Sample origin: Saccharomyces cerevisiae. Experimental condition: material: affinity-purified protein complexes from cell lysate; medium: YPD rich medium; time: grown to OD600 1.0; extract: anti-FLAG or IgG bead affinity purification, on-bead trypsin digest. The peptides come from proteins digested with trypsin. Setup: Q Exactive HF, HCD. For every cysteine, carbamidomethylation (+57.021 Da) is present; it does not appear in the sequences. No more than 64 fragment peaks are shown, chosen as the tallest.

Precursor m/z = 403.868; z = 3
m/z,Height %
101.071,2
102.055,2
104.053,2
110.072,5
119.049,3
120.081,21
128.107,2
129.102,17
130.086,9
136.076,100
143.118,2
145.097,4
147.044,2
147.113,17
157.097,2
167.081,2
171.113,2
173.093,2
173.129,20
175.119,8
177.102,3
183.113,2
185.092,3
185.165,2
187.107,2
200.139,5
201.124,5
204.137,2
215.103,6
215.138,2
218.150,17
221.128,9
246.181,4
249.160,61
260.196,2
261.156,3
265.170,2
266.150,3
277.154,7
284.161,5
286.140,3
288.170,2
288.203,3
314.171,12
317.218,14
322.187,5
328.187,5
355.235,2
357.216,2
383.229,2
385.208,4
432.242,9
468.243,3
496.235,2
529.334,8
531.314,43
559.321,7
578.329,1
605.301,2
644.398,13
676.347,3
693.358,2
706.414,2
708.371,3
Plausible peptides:
* SIEGFAHSSFK [likely, 70%]
* none of these [unlikely, 30%]
Observed mass: 1208.582 Da
Ions assigned:
- y1, 147.113
- y4, 468.243
- y6, 676.347
- b2, 201.124
- b6, 605.301
- y1-H2O, 129.102
- y1-NH3, 130.086
- y2-NH3, 277.154
- y9-H2O²⁺, 496.235
- b2-H2O, 183.113
- a2, 173.129
- E immonium, 102.055
- H immonium, 110.072
- F immonium, 120.081